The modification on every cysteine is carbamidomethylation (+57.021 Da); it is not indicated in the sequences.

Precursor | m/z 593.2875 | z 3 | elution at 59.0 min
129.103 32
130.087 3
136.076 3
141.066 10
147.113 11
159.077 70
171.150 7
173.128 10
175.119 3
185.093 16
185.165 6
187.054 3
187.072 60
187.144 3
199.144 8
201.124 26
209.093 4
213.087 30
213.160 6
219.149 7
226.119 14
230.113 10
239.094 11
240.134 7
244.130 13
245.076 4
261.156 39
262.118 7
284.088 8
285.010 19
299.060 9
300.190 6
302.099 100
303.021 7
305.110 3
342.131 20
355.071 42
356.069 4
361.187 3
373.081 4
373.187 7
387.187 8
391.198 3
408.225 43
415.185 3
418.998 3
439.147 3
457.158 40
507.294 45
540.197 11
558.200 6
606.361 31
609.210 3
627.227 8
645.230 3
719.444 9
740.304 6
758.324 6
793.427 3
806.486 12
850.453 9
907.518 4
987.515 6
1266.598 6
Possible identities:
1. DADIPDEDTSLVVFNK (0.99)
Elemental formula: C77H120N18O30; Precursor error: -0.6 ppm; Matched intensity: 74%; Cleavages seen: 11 of 15; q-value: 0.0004; From protein: Heat shock protein Hsp88 (SMACR_01721, A0A8S8ZYJ1); Location: 407-422; Protein's organism: Sordaria macrospora; Precursor neutral mass: 1776.841 Da
Assignments: 129.103 y1-H2O, 130.087 y1-NH3, 147.113 y1, 159.077 a2, 171.150 VV-CO internal, 173.128 SL-CO internal, 185.093 PD-CO internal, 185.165 LV-CO internal, 187.072 b2, 199.144 VV internal, 201.124 SL internal, 213.087 PD internal, 213.160 LV internal, 244.130 y2-NH3, 245.076 DE internal, 261.156 y2, 262.118 FN internal, 284.088 b3-H2O, 300.190 SLV internal, 302.099 b3, 342.131 PDE internal, 361.187 VFN internal, 387.187 a4, 391.198 y3-NH3, 408.225 y3, 415.185 b4, 457.158 PDED internal, 507.294 y4, 606.361 y5, 719.444 y6, 806.486 y7, 907.518 y8

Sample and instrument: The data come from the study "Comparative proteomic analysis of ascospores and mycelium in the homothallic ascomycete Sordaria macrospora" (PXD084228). The specimen is from Sordaria macrospora. Sample conditions: genotype: wild type; medium: SWG medium. Cleavage enzyme: trypsin. Run on Q Exactive HF, fragmented with HCD.